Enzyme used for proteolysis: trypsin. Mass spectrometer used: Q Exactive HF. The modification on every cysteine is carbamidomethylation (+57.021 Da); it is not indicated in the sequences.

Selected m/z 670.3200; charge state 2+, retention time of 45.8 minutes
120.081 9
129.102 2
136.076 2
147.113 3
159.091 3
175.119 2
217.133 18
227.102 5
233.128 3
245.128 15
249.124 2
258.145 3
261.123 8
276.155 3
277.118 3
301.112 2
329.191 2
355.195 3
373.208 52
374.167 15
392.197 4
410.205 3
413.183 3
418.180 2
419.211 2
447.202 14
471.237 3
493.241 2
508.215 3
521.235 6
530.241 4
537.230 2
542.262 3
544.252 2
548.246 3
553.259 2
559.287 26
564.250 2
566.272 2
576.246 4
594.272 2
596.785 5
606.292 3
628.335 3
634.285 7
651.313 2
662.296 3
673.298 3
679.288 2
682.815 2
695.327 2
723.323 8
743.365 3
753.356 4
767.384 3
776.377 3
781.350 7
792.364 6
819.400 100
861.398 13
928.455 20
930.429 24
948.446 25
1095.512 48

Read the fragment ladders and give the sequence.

The 2+ precursor at m/z 670.3200 corresponds to a neutral mass of 1338.625 Da.

Reading from the C-terminal end, the y series starts at water plus a proton (19.018):
y1 147.113: +128.095 = K
y2 276.155: +129.042 = E
y3 373.208: +97.053 = P
y4 559.287: +186.079 = W
y6 819.400: +260.113 = a gap that fits L/I + M(+15.99), or P + Y (order open)
y7 948.446: +129.046 = E
y8 1095.512: +147.066 = F
From the end of the y ladder to the whole peptide (MH+): 244.12 = a gap that fits F + P, or L/I + M (order open)

b ladder from the N-terminus, baseline proton = 1.007:
b2 245.128: +244.121 = a gap that fits F + P, or L/I + M (order open)
b3 392.197: +147.069 = F
b4 521.235: +129.038 = E
b6 781.350: +260.115 = a gap that fits L/I + M(+15.99), or P + Y (order open)

Partial sequence: [244.121 Da]FE[260.115 Da]WPEK.

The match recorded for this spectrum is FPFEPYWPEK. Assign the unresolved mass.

The gap of 244.121 is FP, calculated 244.121.
The gap of 260.115 is PY, calculated 260.116.
Peptide mass: 1338.628 Da (calculated).

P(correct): 0.99
Fragment ions:
| m/z | ion |
|---|---|
| 120.081 | F immonium |
| 129.102 | y1-H2O |
| 136.076 | Y immonium |
| 147.113 | y1 |
| 159.091 | W immonium |
| 217.133 | a2 |
| 227.102 | internal EP |
| 233.128 | internal PY-CO |
| 245.128 | b2 |
| 249.124 | internal FE-CO |
| 258.145 | y2-H2O |
| 261.123 | internal PY |
| 276.155 | y2 |
| 277.118 | internal FE |
| 355.195 | y3-H2O |
| 373.208 | y3 |
| 392.197 | b3 |
| 410.205 | y6^2+ |
| 413.183 | internal WPE |
| 447.202 | internal PYW |
| 493.241 | a4 |
| 521.235 | b4 |
| 537.230 | internal FEPY |
| 542.262 | y4-NH3 |
| 544.252 | internal PYWP |
| 559.287 | y4 |
| 576.246 | internal EPYW |
| 596.785 | y9^2+ |
| 634.285 | internal PFEPY |
| 673.298 | internal PYWPE |
| 753.356 | a6 |
| 781.350 | b6 |
| 819.400 | y6 |
| 930.429 | y7-H2O |
| 948.446 | y7 |
| 1095.512 | y8 |